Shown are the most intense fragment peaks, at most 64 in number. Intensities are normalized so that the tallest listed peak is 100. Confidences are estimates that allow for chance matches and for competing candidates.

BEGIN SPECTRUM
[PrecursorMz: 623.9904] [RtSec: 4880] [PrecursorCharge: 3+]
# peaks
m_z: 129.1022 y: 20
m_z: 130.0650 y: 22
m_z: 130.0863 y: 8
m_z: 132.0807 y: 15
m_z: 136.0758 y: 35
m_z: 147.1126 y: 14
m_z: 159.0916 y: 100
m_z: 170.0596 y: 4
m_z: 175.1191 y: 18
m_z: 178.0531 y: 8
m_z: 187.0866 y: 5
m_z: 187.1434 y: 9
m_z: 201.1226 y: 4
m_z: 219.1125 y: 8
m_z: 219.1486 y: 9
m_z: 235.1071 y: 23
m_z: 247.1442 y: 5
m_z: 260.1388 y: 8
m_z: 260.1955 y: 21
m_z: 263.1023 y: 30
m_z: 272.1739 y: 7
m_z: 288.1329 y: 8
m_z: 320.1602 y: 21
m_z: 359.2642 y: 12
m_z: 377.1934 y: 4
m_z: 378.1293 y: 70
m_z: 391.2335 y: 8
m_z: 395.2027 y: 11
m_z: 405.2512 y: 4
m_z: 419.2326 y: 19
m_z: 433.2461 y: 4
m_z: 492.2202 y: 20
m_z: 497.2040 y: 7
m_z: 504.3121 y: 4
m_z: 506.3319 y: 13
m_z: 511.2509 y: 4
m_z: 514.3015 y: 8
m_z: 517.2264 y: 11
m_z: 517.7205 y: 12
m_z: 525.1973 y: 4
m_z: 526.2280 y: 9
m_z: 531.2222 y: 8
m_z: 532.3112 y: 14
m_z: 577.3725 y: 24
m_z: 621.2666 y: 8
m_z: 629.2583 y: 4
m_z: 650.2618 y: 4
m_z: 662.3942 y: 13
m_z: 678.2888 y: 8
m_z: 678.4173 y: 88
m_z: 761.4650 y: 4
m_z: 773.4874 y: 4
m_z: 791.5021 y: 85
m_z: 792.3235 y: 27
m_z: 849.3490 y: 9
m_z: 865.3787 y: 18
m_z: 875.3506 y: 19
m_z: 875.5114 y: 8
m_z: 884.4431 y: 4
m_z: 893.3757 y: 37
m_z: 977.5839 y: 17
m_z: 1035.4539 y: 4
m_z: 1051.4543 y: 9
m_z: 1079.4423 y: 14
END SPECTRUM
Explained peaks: 147.1126 (y1), 260.1955 (y2), 359.2642 (y3), 506.3319 (y4), 577.3725 (y5), 678.4173 (y6), 791.5021 (y7), 977.5839 (y8), 377.1934 (b3), 492.2202 (b4), 621.2666 (b5), 678.2888 (b6), 792.3235 (b7), 893.3757 (b8), 1079.4423 (b9), 129.1022 (y1-18), 130.0863 (y1-17), 773.4874 (y7-18), 875.3506 (b8-18), 531.2222 (b9-18^2), 865.3787 (a8), 1051.4543 (a9), 219.1125 (internal AF), 219.1486 (internal FV-28), 247.1442 (internal FV), 260.1388 (internal TW-28), 288.1329 (internal TW), 320.1602 (internal TAF), 433.2461 (internal LTAF), 136.0758 (Imm-Y), 159.0916 (Imm-W)
Best hit: YGRN(deam)Q(deam)GNTWLTAFVLK
Estimated confidence: 98%
Modified residues: deamidation on N4 and deamidation on Q5
Formula: C86H128N22O25
Calculated mass: 1868.9421 Da
Explained intensity: 64%
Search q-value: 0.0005
Precursor neutral mass: 1868.949 Da
Residues the ladder does not order: Y1-R3

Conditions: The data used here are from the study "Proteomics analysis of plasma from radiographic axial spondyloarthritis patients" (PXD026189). organism=Homo sapiens. Sample conditions: material: depleted plasma; treatment: adalimumab; clinical group: axial spondyloarthritis, responder. The protein sample was treated with trypsin for digestion. Instrument for these spectra: Q Exactive HF.